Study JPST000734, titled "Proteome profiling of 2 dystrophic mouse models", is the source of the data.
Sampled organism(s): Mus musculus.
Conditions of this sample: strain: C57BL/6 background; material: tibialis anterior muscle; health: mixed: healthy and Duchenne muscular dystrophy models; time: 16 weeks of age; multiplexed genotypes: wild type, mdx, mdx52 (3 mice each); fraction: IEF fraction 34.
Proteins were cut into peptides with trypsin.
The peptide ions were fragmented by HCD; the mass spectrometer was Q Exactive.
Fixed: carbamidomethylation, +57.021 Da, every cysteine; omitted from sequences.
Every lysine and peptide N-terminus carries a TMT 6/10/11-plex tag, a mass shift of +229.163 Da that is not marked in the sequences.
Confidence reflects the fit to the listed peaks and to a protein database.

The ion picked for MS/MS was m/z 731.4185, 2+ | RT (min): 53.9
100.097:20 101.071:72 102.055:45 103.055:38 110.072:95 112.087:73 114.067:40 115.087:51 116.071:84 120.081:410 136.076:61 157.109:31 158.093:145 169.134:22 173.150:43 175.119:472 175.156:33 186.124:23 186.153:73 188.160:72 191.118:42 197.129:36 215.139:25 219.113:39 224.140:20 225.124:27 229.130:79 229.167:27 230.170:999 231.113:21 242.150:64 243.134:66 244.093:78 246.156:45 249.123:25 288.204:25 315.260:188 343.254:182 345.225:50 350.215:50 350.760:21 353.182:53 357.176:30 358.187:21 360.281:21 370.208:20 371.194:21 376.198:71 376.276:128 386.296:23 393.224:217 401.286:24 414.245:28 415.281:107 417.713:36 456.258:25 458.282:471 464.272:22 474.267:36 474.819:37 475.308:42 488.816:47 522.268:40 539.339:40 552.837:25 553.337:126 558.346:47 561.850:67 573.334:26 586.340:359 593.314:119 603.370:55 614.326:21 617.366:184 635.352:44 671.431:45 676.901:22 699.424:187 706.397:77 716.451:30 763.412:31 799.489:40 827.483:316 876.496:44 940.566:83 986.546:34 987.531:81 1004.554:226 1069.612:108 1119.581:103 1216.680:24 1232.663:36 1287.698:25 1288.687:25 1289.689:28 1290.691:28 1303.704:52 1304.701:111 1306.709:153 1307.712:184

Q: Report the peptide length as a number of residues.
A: Residue count: 10.

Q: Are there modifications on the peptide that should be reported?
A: None to report.

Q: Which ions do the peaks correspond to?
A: 101.071 -> imm(Q); 102.055 -> imm(E); 112.087 -> imm(R-NH3); 120.081 -> imm(F); 157.109 -> y1-H2O+; 158.093 -> y1-NH3+; 175.119 -> y1+; 191.118 -> int. FA-CO; 215.139 -> int. LE-CO; 219.113 -> int. FA; 225.124 -> int. LE-H2O; 229.130 -> y2-NH3+; 230.170 -> intact tag; 242.150 -> int. QL; 243.134 -> int. LE; 244.093 -> int. DQ; 246.156 -> y2+; 315.260 -> a1+; 343.254 -> b1+; 353.182 -> int. QLE-H2O; 357.176 -> int. DQL; 370.208 -> int. QLQ; 371.194 -> int. QLE; 376.198 -> y3-NH3+; 393.224 -> y3+; 458.282 -> b2+; 522.268 -> y4+; 558.346 -> a3+; 586.340 -> b3+; 635.352 -> y5+; 671.431 -> a4+; 699.424 -> b4+; 763.412 -> y6+; 799.489 -> a5+; 827.483 -> b5+; 876.496 -> y7+; 940.566 -> b6+; 986.546 -> y8-H2O+; 987.531 -> y8-NH3+; 1004.554 -> y8+; 1069.612 -> b7+; 1119.581 -> y9+; 1216.680 -> b8+

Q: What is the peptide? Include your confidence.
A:
1. IDQLQLEFAR | very high, 99%

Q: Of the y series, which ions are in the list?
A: y1, y2, y3, y4, y5, y6, y7, y8 and y9.

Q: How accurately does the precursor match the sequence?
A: Error +2.3 ppm vs. calculated m/z 731.4168.

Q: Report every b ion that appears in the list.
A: b1, b2, b3, b4, b5, b6, b7 and b8.